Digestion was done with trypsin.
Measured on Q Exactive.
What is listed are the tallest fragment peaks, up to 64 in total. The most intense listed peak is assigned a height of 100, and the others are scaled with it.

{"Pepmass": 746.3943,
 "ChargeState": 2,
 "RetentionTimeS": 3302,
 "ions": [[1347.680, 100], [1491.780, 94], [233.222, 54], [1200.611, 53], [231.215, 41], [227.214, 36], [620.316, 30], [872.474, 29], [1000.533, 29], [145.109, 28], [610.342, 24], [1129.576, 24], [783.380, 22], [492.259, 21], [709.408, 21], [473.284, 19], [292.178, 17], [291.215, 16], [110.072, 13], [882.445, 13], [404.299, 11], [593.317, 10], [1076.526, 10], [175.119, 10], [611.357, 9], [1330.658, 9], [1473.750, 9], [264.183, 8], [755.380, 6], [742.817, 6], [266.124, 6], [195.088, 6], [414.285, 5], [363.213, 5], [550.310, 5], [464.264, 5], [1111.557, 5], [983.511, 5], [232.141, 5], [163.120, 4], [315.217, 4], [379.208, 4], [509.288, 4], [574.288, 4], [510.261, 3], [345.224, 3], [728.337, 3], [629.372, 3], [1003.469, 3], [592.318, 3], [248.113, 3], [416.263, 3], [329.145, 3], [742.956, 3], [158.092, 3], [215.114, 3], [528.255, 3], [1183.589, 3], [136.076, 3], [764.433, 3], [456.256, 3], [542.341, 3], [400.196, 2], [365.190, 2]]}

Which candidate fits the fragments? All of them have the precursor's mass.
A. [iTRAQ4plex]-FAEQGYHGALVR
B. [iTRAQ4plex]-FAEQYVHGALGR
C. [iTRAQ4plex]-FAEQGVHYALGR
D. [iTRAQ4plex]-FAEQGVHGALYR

[iTRAQ4plex]-FAEQYVHGALGR, option B.

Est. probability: 99%
Marked peaks:
y1 +R	175.119
y2 +G	232.141
y3 +L	345.224
y4 +A	416.263
y5 +G	473.284
y6 +H	610.342
y7 +V	709.408
y8 +Y	872.474
y9 +Q	1000.533
y10 +E	1129.576
y11 +A	1200.611
b1 +[iTRAQ4plex]-F	292.178
b2 +A	363.213
b3 +E	492.259
b4 +Q	620.316
b5 +Y	783.380
b6 +V	882.445
b7^2 +H	510.261
b8 +G	1076.526
b9^2 +A	574.288
y1-17	158.092
y2-17	215.114
y5-17	456.256
y6-17	593.317
y9-17	983.511
y10-18	1111.557
y11-17	1183.589
a1	264.183
a3	464.264
a4	592.318
a5	755.380
p	1491.780
HG internal	195.088
HGA internal	266.124
AEQ internal	329.145
VHGA internal	365.190
HGAL internal	379.208
YVH internal	400.196
QYVH internal	528.255
imm H	110.072
imm Y	136.076
intact tag	145.109